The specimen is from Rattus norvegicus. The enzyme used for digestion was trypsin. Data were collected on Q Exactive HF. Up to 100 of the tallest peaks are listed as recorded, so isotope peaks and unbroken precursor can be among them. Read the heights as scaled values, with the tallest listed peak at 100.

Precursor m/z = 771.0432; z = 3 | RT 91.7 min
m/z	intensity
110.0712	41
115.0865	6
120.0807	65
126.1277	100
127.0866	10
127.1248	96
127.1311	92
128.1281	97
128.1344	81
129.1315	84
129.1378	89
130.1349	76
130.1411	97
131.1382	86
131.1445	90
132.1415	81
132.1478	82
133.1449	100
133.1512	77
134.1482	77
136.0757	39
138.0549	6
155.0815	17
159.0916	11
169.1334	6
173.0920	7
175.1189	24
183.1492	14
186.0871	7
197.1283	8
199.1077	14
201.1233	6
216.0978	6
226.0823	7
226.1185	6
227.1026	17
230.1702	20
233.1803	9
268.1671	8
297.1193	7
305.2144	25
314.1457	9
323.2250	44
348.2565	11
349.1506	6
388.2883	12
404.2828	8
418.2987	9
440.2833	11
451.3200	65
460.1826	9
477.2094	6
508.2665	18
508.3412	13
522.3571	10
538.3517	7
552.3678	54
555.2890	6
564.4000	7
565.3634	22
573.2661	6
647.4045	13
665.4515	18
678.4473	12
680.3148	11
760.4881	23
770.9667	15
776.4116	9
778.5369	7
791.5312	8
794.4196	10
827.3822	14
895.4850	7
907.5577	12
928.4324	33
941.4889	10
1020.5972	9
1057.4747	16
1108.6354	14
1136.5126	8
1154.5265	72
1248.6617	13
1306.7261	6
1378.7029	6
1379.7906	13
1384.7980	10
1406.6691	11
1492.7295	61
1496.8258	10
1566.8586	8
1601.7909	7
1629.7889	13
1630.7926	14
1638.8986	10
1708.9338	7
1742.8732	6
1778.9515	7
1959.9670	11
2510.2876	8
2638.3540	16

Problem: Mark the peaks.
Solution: 175.1189 = y1 +R; 508.2665 = y3 +FW; 680.3148 = y5 +GD; 827.3822 = y6 +F; 928.4324 = y7 +T; 1057.4747 = y8 +E; 1154.5265 = y9 +P; 314.1457 = b3 +QNA; 477.2094 = b4 +Y; 1136.5126 = y9-H2O; 226.0823 = b2-NH3; 297.1193 = b3-NH3; 460.1826 = b4-NH3; 573.2661 = b5-NH3; 268.1671 = int. GPL; 349.1506 = int. NAY; 120.0807 = F immonium; 136.0757 = Y immonium; 159.0916 = W immonium; 126.1277 = tag reporter; 127.1248 = tag reporter; 127.1311 = tag reporter; 128.1281 = tag reporter; 128.1344 = tag reporter; 129.1315 = tag reporter; 129.1378 = tag reporter; 130.1349 = tag reporter; 130.1411 = tag reporter; 131.1382 = tag reporter; 131.1445 = tag reporter; 132.1415 = tag reporter; 132.1478 = tag reporter; 133.1449 = tag reporter; 133.1512 = tag reporter; 134.1482 = tag reporter

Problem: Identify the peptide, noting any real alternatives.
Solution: QNAYIATQGPLPETFGDFWR - very high

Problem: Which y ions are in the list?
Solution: y1, y3, y5, y6, y7, y8 and y9.

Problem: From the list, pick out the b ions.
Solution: b3 and b4.